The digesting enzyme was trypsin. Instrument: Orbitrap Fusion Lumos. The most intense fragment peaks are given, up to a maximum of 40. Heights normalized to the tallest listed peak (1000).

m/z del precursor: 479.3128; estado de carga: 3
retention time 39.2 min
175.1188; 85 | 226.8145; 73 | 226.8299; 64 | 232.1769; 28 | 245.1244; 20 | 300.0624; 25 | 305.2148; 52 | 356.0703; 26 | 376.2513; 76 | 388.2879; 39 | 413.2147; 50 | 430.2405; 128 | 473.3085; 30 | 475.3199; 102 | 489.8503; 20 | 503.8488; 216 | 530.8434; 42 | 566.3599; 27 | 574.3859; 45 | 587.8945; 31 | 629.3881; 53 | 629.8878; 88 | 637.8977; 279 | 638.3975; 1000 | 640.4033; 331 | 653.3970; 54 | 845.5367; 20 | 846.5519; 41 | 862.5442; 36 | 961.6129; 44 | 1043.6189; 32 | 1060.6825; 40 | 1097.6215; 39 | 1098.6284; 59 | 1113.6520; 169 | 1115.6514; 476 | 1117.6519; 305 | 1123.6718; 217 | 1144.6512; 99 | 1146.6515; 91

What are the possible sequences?
(+304.21)-AVVK(+304.21)PASR, very high

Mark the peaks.
y1 (175.1188), y2-NH3 (245.1244), tag ion (305.2148), b1 (376.2513), y4-NH3 (413.2147), y4 (430.2405), prec-H2O^3 (473.3085), b2 (475.3199), b4^2 (503.8488), y7^2 (530.8434), b3 (574.3859), b6^2 (587.8945), y5 (862.5442), y6 (961.6129), y7 (1060.6825)

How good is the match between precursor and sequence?
From the calculated m/z, 479.3129, an error of -0.1 ppm follows.

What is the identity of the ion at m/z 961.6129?
m/z 961.6129 is labelled y6, which refers to the last 6 residues (VKPASR), charge 1+.

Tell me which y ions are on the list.
y1, y4, y5, y6 and y7.

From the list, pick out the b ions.
b1, b2, b3, b4 and b6.